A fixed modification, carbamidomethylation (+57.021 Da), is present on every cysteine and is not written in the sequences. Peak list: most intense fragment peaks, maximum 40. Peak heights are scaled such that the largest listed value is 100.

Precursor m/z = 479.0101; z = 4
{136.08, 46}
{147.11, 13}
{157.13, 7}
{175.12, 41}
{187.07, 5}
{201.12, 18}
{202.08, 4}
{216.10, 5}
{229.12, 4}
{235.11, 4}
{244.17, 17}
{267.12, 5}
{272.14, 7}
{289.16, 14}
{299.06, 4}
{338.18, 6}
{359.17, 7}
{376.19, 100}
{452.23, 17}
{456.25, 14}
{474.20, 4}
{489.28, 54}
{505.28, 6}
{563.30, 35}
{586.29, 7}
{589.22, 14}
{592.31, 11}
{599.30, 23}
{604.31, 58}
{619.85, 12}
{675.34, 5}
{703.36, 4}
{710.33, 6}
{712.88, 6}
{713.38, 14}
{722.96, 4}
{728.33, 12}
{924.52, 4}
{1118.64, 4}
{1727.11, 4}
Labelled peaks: {"y1 +R": 175.12, "y2 +N": 289.16, "y3 +S": 376.19, "y4 +L": 489.28, "y5 +D": 604.31, "y6 +A": 675.34, "y8(2+) +DI": 452.23, "b4": 456.25, "b10(2+)": 563.30, "b11(2+) +I": 619.85, "b13(2+) +AD": 712.88, "y2-NH3": 272.14, "y3-NH3": 359.17, "y5-H2O": 586.29, "a2": 157.13, "int. EG": 187.07, "int. LS": 201.12, "int. SN": 202.08, "int. DI": 229.12}
ID: LARDEGLRVDIADLSNR - firm, 99%
Molecular formula: C79H137N27O28
Precursor error: -0.7 ppm
Share of listed intensity explained: 66%
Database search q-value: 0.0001
Precursor neutral mass: 1912.011 Da

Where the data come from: Conditions of this sample: organism: Helicobacter pylori. Digestion enzyme: trypsin.